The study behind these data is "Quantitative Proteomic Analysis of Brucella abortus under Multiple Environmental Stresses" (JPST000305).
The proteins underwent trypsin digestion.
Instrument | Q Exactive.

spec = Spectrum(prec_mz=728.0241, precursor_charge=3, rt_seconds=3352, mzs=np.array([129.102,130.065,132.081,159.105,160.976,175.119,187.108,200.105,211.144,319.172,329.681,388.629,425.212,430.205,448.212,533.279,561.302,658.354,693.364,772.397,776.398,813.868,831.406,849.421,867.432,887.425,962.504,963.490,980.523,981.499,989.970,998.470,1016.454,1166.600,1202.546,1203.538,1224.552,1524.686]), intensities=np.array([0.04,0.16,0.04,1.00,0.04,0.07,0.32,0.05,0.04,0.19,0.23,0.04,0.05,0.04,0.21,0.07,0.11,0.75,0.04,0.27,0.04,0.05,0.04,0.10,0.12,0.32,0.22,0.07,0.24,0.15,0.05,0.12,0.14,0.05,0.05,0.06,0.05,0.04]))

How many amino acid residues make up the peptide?
Residues: 20.

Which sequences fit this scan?
  SVAQGLHSSIWEDNPLESGR - high, 99%

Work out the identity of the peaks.
175.12 y1 | 187.11 b2 | 200.11 int AQ | 211.14 int PL | 319.17 y3 | 329.68 y6^2 | 425.21 b5-H2O | 430.21 y4-H2O | 448.21 y4 | 561.30 y5 | 658.35 y6 | 693.36 b7 | 772.40 y7 | 849.42 b9-H2O | 867.43 b9 | 887.43 y8 | 962.50 b10-H2O | 963.49 b10-NH3 | 980.52 b10 | 989.97 y18-NH3^2 | 998.47 y18^2 | 1016.45 y9 | 1166.60 b11 | 1202.55 y10

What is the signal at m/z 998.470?
The identity of the m/z 998.470 peak is y18^2: the last 18 residues (AQGLHSSIWEDNPLESGR), charge 2+.

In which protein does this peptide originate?
Acyl-CoA dehydrogenase family protein (BruAb2_0626, Q577Z7), residues 101 to 120.

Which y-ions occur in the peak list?
y1, y3, y4, y5, y6, y7, y8, y9, y10 and y18.